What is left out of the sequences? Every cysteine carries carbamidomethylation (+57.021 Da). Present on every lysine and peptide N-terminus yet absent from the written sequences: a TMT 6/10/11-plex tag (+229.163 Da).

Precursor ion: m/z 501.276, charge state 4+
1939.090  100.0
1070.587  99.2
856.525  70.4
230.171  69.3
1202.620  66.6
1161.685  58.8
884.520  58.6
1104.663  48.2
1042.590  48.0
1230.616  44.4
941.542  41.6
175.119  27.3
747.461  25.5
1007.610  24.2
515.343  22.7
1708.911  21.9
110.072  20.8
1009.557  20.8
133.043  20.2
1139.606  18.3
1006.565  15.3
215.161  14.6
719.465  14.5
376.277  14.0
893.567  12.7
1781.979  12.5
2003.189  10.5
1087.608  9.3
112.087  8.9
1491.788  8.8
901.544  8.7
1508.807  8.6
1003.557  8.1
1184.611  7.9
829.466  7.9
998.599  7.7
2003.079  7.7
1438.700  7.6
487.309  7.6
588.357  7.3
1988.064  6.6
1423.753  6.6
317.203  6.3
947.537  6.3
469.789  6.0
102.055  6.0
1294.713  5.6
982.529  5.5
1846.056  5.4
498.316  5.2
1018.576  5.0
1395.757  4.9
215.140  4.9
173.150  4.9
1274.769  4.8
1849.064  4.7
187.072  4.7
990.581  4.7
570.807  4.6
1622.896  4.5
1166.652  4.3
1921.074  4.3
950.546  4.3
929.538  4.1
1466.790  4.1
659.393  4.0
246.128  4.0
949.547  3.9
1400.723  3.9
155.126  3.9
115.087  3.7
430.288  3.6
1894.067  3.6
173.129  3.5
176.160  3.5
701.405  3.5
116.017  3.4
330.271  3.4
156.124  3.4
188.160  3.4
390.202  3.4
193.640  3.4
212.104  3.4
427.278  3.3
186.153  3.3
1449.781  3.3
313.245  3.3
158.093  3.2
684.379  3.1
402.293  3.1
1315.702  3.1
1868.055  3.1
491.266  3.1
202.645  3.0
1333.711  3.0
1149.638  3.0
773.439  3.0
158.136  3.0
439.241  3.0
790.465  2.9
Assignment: SIGTANRPM[Oxidation]GAGEALRR - 90%
Molecular formula: C79[13C]4H145N28[15N]O26S
Theoretical neutral mass: 2001.0741 Da
Share of listed intensity explained: 19%
Bonds covered: 11 of 16
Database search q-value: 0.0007
Taxon: Homo sapiens
Annotation:
  175.119 y1 +R
  515.343 y4 +ALR
  701.405 y6 +GE
  829.466 y8 +GA
  317.203 b1 +S
  430.288 b2 +I
  487.309 b3 +G
  588.357 b4 +T
  659.393 b5 +A
  773.439 b6 +N
  929.538 b7 +R
  158.093 y1-NH3
  427.278 y3-NH3
  498.316 y4-NH3
  684.379 y6-NH3
  1508.807 y15-CH4SO
  1009.557 b8-NH3
  1166.652 b10-CH4SO
  1294.713 b12-CH4SO
  1423.753 b13-CH4SO
  402.293 a2
  901.544 a7
  102.055 immonium E
  112.087 immonium R-NH3
  230.171 intact tag

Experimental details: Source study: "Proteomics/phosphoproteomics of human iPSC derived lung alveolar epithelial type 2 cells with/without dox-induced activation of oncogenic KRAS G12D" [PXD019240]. The analysed material came from Homo sapiens. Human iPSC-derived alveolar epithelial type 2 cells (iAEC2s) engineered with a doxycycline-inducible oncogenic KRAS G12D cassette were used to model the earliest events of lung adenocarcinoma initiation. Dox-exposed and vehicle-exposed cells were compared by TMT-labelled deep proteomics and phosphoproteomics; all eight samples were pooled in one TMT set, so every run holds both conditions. The sample: strain: iPSC line with NKX2-1 GFP and SFTPC tdTomato reporters; material: iPSC-derived alveolar epithelial type 2 cells; genotype: doxycycline-inducible KRAS G12D in AAVS1; extract: whole proteome; tmt mix: doxycycline vs vehicle. Cleaved with trypsin. The experiment used Q Exactive HF-X as its mass spectrometer. The peak lists were processed by MaxQuant, which moves fragments of known charge to their 1+ m/z.